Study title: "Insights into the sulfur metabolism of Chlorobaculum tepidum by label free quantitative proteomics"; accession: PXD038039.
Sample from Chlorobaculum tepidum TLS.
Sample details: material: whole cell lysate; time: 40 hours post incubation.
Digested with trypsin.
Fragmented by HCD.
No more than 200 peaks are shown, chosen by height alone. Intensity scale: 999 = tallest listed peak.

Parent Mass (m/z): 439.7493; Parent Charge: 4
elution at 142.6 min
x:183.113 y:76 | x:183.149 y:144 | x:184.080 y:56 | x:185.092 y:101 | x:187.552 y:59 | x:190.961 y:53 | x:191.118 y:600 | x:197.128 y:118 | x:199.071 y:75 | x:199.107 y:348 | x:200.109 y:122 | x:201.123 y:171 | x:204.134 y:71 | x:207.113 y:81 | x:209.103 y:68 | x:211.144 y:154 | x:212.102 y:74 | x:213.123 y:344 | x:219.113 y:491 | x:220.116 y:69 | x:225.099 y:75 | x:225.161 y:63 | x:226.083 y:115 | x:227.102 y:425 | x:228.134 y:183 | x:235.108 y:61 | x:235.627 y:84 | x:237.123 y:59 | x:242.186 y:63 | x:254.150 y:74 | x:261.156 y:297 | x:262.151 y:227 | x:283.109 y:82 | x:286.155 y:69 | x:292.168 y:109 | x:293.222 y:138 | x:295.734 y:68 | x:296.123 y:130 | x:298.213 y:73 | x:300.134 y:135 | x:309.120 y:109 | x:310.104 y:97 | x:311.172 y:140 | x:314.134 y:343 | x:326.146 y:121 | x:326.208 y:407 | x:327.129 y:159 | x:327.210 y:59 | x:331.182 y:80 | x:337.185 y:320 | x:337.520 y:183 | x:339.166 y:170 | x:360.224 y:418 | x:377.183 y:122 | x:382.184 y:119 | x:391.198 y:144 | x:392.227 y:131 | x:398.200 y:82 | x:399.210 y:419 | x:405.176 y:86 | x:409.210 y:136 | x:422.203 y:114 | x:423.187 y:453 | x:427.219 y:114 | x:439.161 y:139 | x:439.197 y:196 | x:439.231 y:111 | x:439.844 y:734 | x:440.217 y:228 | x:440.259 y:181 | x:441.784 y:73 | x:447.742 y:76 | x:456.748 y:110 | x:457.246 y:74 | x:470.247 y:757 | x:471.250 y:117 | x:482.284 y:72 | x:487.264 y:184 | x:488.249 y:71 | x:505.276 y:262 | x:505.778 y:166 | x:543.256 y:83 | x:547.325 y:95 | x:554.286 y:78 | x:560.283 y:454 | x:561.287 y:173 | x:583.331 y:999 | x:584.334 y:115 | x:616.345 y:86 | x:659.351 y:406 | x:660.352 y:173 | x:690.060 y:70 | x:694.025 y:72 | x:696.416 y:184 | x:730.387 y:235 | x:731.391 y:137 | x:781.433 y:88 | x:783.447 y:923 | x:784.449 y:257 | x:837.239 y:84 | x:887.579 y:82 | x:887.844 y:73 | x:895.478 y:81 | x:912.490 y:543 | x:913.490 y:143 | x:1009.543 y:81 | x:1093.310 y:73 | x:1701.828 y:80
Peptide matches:
1. IKFSIASPESILAHSR (secure)
Modifications: none
Elemental formula: C79H130N22O23
Calculated mass: 1754.9679 Da
Intensity explained: 36%
Source protein: DNA-directed RNA polymerase subunit beta' (rpoC, Q8KG14)
Protein positions: 17-32
Organism: Chlorobaculum tepidum
Precursor neutral mass: 1754.968 Da
Fragment ions: 583.331 y5 | 783.447 y7 | 470.247 y4 | 912.490 y8 | 399.210 y3 | 314.134 internal-SPE | 337.185 y9^3 | 505.276 y9^2 | 784.449 y7 13C | 262.151 y2 | 696.416 y6 | 337.520 y9^3 13C | 505.778 y9^2 13C | 913.490 y8 13C | 392.227 y7^2 | 296.123 internal-SPE-H2O | 382.184 y3-NH3 | 471.250 y4 13C | 584.334 y5 13C | 427.219 internal-PESI | 456.748 y8^2 | 292.168 y5^2 | 235.627 y4^2 | 1009.543 y9 | 447.742 y8-H2O^2 | 457.246 y8^2 13C | 298.213 internal-ILA | 242.186 b2 | 225.161 b2-NH3